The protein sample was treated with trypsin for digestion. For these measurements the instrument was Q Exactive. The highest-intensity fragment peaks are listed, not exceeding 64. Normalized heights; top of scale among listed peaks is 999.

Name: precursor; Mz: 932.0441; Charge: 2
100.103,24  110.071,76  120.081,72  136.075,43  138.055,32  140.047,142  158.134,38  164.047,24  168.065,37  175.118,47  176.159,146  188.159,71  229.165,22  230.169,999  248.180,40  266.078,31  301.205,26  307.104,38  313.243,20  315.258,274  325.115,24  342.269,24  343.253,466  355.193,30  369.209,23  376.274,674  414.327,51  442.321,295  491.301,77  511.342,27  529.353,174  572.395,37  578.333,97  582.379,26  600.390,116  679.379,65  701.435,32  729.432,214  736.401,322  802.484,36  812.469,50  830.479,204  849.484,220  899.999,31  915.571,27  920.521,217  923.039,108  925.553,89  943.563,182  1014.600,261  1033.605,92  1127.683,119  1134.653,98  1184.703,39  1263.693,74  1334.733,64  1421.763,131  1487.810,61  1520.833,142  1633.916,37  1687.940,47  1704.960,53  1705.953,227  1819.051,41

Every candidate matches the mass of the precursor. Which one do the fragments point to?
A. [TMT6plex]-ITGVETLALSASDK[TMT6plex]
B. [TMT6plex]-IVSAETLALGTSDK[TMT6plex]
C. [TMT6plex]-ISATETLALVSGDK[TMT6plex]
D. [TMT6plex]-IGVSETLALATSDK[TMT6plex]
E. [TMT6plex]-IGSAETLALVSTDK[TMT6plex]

B, which is [TMT6plex]-IVSAETLALGTSDK[TMT6plex]. Counting the matched b and y ions gives 18 for A, 24 for B, 5 for C, 8 for D and 7 for E.

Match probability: 99%
Assigned peaks:
230.169: cleaved tag
315.258: a1
343.253: b1
376.274: y1
414.327: a2
442.321: b2
491.301: y2
511.342: b3-H2O
529.353: b3
572.395: a4
578.333: y3
582.379: b4-H2O
600.390: b4
679.379: y4
701.435: a5
729.432: b5
736.401: y5
802.484: a6
812.469: b6-H2O
830.479: b6
849.484: y6
915.571: a7
920.521: y7
923.039: parent-H2O^2+
925.553: b7-H2O
943.563: b7
1014.600: b8
1033.605: y8
1127.683: b9
1134.653: y9
1184.703: b10
1263.693: y10
1334.733: y11
1421.763: y12
1487.810: b13
1520.833: y13